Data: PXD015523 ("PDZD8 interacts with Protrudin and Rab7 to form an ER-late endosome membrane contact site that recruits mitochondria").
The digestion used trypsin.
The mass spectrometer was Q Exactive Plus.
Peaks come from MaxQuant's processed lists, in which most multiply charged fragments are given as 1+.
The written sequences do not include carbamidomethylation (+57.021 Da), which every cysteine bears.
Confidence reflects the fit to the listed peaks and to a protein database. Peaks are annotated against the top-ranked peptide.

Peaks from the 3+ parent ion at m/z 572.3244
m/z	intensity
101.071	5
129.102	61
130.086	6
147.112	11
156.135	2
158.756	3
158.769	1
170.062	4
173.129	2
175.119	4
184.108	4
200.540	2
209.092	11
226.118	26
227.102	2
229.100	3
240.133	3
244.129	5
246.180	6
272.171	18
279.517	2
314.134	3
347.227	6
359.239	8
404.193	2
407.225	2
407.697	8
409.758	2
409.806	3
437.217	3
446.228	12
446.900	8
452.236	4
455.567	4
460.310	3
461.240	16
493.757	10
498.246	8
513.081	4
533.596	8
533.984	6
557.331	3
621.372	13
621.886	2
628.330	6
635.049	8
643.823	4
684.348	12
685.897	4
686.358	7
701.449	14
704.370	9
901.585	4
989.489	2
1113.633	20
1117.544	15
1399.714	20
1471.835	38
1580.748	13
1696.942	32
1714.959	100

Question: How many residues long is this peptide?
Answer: 15 residues.

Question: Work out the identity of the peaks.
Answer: y1 (147.112); y2 (246.180); y3 (347.227); y4 (460.310); y6 (701.449); y8 (901.585); y10 (1113.633); y10++ (557.331); y11++ (621.372); y12++ (685.897); y13 (1471.835); y14+++ (533.984); b2 (244.129); b7++ (407.697); b11++ (628.330); y1-H2O (129.102); y1-NH3 (130.086); b2-H2O (226.118); b2-NH3 (227.102); b4-NH3++ (229.100); precursor (1714.959); internal PDT (314.134); imm Q (101.071)

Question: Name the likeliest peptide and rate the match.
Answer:
- DKTEKPDTVQLLTVK	99%